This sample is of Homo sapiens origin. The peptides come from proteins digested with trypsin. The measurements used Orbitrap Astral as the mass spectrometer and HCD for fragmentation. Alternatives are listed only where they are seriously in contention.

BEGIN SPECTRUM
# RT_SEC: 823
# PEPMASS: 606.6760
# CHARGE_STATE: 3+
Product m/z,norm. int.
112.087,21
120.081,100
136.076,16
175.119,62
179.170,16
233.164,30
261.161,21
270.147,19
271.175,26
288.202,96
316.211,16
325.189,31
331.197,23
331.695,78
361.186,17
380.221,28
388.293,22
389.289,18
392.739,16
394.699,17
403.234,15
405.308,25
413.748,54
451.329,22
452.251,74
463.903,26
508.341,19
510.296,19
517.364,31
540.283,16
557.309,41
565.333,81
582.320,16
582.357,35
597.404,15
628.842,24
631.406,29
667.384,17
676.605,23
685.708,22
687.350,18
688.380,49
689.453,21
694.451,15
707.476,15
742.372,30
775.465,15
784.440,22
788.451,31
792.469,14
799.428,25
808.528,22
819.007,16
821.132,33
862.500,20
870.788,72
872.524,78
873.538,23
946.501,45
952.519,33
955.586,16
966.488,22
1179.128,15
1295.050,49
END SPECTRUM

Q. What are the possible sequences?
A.
1. [+304.2071]-M[+15.9949]LPPLFLEPGDLR (prob. 99%)

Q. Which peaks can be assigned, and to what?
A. imm R-NH3 at 112.087, imm F at 120.081, y1+ at 175.119, y5-H2O++ at 270.147, y2-NH3+ at 271.175, y2+ at 288.202, y3+ at 403.234, b1+ at 452.251, y5-NH3+ at 540.283, y5+ at 557.309, b2+ at 565.333, y7+ at 799.428, b5-CH4SO+ at 808.528, b5+ at 872.524, y8+ at 946.501

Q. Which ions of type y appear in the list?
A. y1, y2, y3, y5, y7 and y8.

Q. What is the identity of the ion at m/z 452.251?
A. That peak, m/z 452.251, is b1+: the first residue (M), charge 1+.